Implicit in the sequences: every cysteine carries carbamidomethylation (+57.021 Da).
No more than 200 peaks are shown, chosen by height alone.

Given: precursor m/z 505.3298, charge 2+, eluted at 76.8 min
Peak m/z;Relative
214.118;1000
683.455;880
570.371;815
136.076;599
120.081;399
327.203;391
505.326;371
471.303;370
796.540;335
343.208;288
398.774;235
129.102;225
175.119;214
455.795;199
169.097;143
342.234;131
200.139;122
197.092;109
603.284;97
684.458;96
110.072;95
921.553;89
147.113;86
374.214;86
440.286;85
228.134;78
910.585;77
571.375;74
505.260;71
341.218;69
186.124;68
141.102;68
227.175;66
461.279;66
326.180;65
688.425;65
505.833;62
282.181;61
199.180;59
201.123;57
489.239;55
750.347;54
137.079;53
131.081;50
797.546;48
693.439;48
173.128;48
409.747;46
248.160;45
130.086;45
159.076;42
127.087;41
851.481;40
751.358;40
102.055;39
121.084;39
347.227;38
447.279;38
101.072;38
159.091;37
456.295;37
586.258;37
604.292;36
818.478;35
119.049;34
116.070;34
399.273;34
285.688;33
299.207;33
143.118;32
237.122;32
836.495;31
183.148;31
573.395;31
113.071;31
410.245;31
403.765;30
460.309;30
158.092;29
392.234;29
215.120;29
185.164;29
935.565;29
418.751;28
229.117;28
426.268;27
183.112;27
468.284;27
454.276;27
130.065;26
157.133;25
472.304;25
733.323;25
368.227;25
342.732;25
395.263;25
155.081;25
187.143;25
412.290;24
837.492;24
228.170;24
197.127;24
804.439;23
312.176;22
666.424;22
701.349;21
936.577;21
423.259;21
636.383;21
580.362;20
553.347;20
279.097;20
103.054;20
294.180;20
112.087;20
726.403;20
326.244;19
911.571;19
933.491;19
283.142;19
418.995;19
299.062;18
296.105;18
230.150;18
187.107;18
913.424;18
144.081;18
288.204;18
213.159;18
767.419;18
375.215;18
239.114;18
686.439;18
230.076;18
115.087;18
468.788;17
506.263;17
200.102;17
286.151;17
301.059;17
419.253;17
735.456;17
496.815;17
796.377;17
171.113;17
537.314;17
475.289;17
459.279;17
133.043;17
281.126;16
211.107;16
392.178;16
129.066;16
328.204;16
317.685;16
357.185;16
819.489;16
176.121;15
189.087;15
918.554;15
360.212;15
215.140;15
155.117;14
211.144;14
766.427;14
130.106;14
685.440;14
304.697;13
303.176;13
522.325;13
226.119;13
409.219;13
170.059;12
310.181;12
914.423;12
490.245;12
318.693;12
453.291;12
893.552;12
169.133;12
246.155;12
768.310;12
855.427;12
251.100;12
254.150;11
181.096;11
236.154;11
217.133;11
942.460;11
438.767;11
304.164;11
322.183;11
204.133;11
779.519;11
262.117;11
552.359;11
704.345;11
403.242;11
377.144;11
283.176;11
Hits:
1) VNILVKPAR (confidence 99%)
Calculated mass: 1008.6444 Da; Error: +0.6 ppm; Matched intensity: 59%; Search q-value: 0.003; From protein: Platelet glycoprotein 4 (Cd36, Q08857); Residues: 389-397; Organism: Mus musculus; Neutral mass: 1008.645 Da; Specificity: one end was not made by the enzyme; Stretches of unproven order: none
Ions assigned:
214.12	b2
683.46	y6
570.37	y5
327.20	b3
505.33	precursor^2
471.30	y4
796.54	y7
343.21	y3
398.77	y7^2
175.12	y1
455.80	y8^2
169.10	internal-PA
342.23	y6^2
200.14	internal-NI-CO
197.09	b2-NH3
684.46	y6 13C
440.29	b4
228.13	internal-NI
910.59	y8
571.38	y5 13C
341.22	internal-NIL
186.12	a2
141.10	internal-PA-CO
227.18	internal-IL
326.18	y3-NH3
505.83	precursor^2 13C
199.18	internal-IL-CO
797.55	y7 13C
447.28	y8-NH3^2
456.30	y8^2 13C
399.27	y7^2 13C
285.69	y5^2
299.21	a3
158.09	y1-NH3
215.12	b2 13C
185.16	internal-LV-CO
454.28	y4-NH3
472.30	y4 13C
342.73	y6^2 13C
412.29	a4
228.17	internal-VK
666.42	y6-NH3
423.26	b4-NH3
553.35	y5-NH3
112.09	imm(R-NH3)
326.24	internal-ILV
213.16	internal-LV
496.82	precursor-NH3^2
328.20	b3 13C
176.12	y1 13C
522.33	b5-NH3
453.29	y4-H2O
893.55	y8-NH3
246.16	y2
236.15	y4^2
779.52	y7-NH3

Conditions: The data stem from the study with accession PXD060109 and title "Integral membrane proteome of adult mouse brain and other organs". Material from Mus musculus was analysed. Sample details: genotype: wild type; material: lung; extract: integral membrane fraction (carbonate-extracted); time: adult. Proteolytic enzyme: trypsin.